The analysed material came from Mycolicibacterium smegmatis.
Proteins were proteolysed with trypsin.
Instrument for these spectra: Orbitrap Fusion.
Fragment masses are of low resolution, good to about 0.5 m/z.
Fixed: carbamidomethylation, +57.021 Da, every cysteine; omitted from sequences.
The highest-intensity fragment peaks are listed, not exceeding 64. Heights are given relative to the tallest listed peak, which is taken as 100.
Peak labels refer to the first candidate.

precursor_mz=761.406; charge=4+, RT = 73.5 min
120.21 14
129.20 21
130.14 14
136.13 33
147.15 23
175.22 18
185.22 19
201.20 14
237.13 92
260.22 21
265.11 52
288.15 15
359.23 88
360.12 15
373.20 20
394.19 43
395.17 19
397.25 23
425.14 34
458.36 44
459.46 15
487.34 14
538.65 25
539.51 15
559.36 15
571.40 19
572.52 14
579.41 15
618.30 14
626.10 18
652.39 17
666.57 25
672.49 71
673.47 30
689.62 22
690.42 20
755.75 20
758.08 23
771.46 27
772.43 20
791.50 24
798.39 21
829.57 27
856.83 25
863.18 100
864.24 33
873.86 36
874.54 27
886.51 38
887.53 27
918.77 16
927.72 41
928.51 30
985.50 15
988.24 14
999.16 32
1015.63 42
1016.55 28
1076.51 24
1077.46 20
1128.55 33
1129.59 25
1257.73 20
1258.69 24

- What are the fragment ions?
  y1 (147.15), y2 (260.22), y3 (359.23), y4 (458.36), y5 (559.36), y6 (672.49), y7 (771.46), y17 2+ (863.18), y18 2+ (927.72), y26 3+ (873.86), b3 (288.15), b4 (425.14), b11 (1076.51), b11 2+ (538.65), b20 2+ (999.16), b20 3+ (666.57), y3 isotope (360.12), y4 isotope (459.46), y6 isotope (673.47), b11 isotope (1077.46)

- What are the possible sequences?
  TSVHPGPLGDDLEGSSRPGHFAGVLTVVLK (99%)

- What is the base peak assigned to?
  m/z 863.18, ion y17 2+, the last 17 residues (GSSRPGHFAGVLTVVLK), charge 2+.

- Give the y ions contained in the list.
  y1, y2, y3, y4, y5, y6, y7, y17, y18 and y26.